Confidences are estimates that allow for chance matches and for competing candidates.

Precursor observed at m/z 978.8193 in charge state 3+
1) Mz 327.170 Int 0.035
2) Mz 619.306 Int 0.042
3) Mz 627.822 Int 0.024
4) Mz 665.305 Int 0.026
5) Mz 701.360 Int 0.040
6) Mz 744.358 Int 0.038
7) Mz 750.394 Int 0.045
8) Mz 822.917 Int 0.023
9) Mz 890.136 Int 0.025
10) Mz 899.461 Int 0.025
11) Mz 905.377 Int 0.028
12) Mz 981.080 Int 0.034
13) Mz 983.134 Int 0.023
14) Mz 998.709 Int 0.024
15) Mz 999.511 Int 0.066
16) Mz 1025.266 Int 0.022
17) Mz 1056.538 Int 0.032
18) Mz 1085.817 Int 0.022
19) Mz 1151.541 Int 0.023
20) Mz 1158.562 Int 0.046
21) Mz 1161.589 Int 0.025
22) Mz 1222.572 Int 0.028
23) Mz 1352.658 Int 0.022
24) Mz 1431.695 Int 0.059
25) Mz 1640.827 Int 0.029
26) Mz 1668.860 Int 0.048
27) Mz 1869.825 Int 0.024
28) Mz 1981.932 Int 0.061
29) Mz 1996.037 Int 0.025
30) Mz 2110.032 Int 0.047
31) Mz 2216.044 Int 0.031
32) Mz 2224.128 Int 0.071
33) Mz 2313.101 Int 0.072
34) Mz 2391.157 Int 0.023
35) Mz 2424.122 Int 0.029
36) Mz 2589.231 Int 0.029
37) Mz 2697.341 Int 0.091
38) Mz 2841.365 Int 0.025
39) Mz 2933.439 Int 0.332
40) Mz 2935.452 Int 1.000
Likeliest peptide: GEAAHFEYLLYPLHSASITGLDTC[Carbamidomethyl]IR (60%)
Measured neutral mass: 2933.436 Da
Identified fragments: 905.377 (b8) | 1161.589 (y20 2+) | 1640.827 (y15) | 2589.231 (y22-NH3)

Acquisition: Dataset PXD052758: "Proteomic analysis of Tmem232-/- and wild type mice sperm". The biological material was derived from Mus musculus. Sample details: material: sperm from caudal epididymis; time: 8 weeks old; multiplexed genotypes: Tmem232 knockout and wild type. The proteins underwent trypsin digestion. Data were collected on timsTOF Pro. These are deconvoluted peaks, so an ion of higher charge, the precursor included, can appear at its 1+ m/z.